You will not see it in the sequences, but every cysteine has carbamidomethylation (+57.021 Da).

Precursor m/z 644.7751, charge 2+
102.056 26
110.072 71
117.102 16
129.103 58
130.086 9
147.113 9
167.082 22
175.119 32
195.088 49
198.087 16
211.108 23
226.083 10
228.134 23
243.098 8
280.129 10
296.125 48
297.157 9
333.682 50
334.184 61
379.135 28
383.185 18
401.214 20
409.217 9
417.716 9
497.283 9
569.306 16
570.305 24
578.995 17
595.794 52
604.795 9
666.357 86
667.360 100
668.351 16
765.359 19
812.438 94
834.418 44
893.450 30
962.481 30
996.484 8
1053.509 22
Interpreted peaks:
175.119  y1 +R
497.283  y5
812.438  y8 +PAF
195.088  b2 +HG
409.217  y4-NH3
996.484  y10-H3PO4
1053.509  y11-H3PO4
379.135  b4-H3PO4
595.794  p-H3PO4^2
110.072  immonium H
Match: HGS[Phospho]DPAFAPGPR [highly likely]
Modifications: phosphorylation on S3; Formula: C53H78N17O19P; Calculated monoisotopic mass: 1287.5398 Da; Precursor mass error: -3.2 ppm; Share of listed intensity explained: 31%; Backbone bonds with an ion: 4 of 11; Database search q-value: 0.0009; Protein's organism: Homo sapiens; Precursor neutral mass: 1287.536 Da

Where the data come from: The sample under study is from Homo sapiens. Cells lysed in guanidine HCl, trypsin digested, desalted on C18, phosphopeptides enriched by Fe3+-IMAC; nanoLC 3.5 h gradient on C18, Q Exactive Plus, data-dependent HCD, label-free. Sample conditions: health: multiple myeloma; strain: AMO-1; extract: phosphopeptide enrichment (Fe3+-IMAC). Enzymatic digestion was performed using trypsin. Spectra from Q Exactive Plus, fragmentation method HCD.